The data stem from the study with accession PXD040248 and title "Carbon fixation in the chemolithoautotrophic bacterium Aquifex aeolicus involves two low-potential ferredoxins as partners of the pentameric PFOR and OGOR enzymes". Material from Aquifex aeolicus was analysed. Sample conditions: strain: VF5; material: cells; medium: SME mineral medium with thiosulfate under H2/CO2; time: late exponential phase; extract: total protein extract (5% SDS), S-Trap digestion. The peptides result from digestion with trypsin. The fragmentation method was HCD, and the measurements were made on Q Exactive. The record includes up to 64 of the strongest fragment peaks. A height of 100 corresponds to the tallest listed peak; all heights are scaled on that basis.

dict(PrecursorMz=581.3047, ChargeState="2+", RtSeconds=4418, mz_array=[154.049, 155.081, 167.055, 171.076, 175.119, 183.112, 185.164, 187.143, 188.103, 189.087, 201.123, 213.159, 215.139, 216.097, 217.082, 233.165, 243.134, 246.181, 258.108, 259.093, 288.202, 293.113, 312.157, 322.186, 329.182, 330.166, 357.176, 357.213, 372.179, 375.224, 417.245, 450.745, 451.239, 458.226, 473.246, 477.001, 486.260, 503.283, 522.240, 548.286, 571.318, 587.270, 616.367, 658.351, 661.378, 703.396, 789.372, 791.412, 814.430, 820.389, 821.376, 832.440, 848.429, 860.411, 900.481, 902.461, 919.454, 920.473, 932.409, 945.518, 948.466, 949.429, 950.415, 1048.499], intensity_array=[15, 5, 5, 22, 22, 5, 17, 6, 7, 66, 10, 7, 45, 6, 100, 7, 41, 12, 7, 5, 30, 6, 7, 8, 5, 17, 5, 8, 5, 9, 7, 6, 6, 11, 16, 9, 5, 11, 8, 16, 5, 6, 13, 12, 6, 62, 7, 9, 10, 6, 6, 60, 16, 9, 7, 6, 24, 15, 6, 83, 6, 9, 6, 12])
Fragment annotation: 183.112 is int. SL-H2O, 189.087 is a2, 201.123 is int. SL, 215.139 is int. EL-CO, 217.082 is b2, 243.134 is int. EL, 246.181 is y2, 258.108 is int. QE, 312.157 is b3-H2O, 329.182 is int. SLQ, 330.166 is b3, 357.176 is int. QEV, 357.213 is y3-H2O, 372.179 is int. ELE, 375.224 is y3, 458.226 is int. ESLQ, 486.260 is y4-NH3, 503.283 is y4, 616.367 is y5, 703.396 is y6, 814.430 is y7-H2O, 832.440 is y7, 945.518 is y8
Hits: {"SELESLQEVK": "99%"}
Explained intensity: 59%
Backbone bonds with an ion: 7 of 9
Protein: ATPase dynein-related AAA domain-containing protein (aq_2011, O67811)
Stretches of unproven order: S1-E2, V9-K10